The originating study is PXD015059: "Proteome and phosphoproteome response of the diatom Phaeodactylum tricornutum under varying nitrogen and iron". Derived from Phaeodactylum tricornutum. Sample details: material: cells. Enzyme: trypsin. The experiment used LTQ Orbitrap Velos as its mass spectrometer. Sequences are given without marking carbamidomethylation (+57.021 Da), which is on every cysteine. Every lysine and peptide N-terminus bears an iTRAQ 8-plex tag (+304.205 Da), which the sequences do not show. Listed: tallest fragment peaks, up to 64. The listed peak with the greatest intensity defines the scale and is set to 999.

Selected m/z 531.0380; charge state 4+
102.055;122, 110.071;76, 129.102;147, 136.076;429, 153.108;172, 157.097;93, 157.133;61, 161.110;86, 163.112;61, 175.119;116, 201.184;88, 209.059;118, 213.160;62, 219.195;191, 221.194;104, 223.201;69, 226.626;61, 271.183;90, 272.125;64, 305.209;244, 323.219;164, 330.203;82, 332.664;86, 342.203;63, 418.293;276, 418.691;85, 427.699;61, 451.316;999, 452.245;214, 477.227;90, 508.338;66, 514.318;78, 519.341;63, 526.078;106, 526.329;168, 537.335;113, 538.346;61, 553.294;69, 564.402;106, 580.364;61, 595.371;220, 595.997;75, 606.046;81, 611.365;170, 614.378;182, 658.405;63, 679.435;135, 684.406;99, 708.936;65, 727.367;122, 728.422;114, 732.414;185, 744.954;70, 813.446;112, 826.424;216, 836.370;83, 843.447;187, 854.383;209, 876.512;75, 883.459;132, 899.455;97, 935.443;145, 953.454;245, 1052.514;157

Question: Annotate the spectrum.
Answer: 451.32 y1, 136.08 imm. Y, 953.45 b6, 305.21 tag ion, 826.42 y4-NH3, 452.25 b1, 854.38 b5, 843.45 y4, 614.38 y2, 1052.51 b7, 935.44 b6-H2O, 102.06 imm. E, 728.42 y3, 836.37 b5-H2O, 553.29 b2, 272.13 int(GDV), 342.20 int(LLD)

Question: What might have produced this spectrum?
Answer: M(+15.99)TEGDVVLLDNYK (near certain, 99%)

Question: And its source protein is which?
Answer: TauD/TfdA-like domain-containing protein (PHATRDRAFT_49639, B7GBB0), residues 380 to 392.

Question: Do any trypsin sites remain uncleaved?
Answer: The peptide contains none.

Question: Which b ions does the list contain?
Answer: b1, b2, b5, b6 and b7.

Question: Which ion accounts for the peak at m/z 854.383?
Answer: mz=854.383; ion=b5; description=the first 5 residues (MTEGD), charge 1+